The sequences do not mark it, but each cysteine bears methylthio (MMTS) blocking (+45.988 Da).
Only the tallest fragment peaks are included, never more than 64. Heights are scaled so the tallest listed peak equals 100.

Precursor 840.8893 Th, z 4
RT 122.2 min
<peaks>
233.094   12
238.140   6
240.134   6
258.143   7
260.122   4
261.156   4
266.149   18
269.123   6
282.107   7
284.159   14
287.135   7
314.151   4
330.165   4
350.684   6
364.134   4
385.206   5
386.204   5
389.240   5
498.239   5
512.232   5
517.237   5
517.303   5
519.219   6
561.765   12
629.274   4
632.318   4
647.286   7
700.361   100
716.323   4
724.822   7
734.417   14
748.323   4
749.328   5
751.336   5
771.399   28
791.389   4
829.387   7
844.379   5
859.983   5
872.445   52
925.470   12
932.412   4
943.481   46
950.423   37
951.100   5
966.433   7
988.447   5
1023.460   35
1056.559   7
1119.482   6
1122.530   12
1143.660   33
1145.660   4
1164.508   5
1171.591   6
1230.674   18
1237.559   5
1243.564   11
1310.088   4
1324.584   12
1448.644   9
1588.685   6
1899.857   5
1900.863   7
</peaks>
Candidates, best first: {"IDPSVTMMTVEEKPDVTYSDVGGCKDQIEK": "highly likely"}
Precursor error: -0.0 ppm
Intensity explained: 33%
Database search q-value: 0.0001
Protein match: 26S proteasome regulatory subunit 7 homolog (RPT1, P33299)
Position in protein: 191-220
Protein's organism: Saccharomyces cerevisiae
Residues whose order the peaks leave open: I1-M8, T9-K13, P14-D15, T17-Y18, G23-K25, I28-K30
Peak assignments: [(389.240, "y3"), (517.303, "y4"), (632.318, "y5"), (966.433, "y8"), (1023.460, "y9"), (512.232, "y9++"), (1122.530, "y10"), (561.765, "y10++"), (1237.559, "y11"), (1324.584, "y12"), (1588.685, "y14"), (844.379, "y15++"), (1899.857, "y17"), (950.423, "y17++"), (1243.564, "y22++"), (829.387, "y22+++"), (258.143, "y2-H2O"), (266.149, "PSV-H2O internal"), (284.159, "PSV internal"), (330.165, "TVE internal"), (364.134, "TMM internal"), (385.206, "PSVT internal"), (647.286, "PSVTMM internal"), (1900.863, "y17 isotope")]

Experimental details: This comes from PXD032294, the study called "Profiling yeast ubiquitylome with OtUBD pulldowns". In terms of species, the sample is from Saccharomyces cerevisiae. Experimental condition: material: whole cell lysate, affinity pulldown eluate; medium: YPD; time: mid-exponential phase. Digested with trypsin. Instrument used: Q Exactive.